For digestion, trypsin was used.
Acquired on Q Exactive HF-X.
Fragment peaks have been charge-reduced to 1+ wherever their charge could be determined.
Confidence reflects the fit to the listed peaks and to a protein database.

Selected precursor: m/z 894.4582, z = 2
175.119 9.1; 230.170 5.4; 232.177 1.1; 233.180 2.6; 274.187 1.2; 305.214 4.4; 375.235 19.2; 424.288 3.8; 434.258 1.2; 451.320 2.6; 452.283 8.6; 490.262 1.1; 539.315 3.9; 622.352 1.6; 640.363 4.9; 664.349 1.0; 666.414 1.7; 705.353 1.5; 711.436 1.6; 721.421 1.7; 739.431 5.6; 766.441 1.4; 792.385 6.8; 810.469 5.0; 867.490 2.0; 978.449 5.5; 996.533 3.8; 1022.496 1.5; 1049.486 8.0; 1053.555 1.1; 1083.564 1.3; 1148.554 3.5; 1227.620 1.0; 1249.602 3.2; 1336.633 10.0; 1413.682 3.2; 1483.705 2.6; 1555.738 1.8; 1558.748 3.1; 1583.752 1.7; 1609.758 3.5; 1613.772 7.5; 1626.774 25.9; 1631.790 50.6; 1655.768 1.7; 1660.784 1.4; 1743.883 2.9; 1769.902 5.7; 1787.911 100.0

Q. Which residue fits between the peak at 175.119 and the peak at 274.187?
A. With a residue mass of 99.068, valine (V) matches the gap of 99.068.

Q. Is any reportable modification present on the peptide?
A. Yes, it has a TMTpro tag on the N-terminus.

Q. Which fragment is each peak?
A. y1 at 175.119; y2 at 274.187; cleaved tag at 305.214; y3 at 375.235; a1 at 424.288; b1 at 452.283; y4 at 490.262; b2 at 539.315; b3-H2O at 622.352; b3 at 640.363; y7 at 705.353; a4 at 711.436; b4-H2O at 721.421; b4 at 739.431; y8 at 792.385; b5 at 810.469; b6 at 867.490; y10 at 978.449; b7 at 996.533; y11 at 1049.486; b8 at 1083.564; y12 at 1148.554; b10 at 1227.620; y13 at 1249.602; y14 at 1336.633; b12 at 1413.682; parent at 1787.911

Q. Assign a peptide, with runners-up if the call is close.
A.
1) [+304.2071]-FSTVAGESGSADTVR (prob. 99%)

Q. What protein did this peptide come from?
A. Catalase (CAT, P00432, Bos taurus), residues 113 to 127; number of other genes with the same peptide: 1.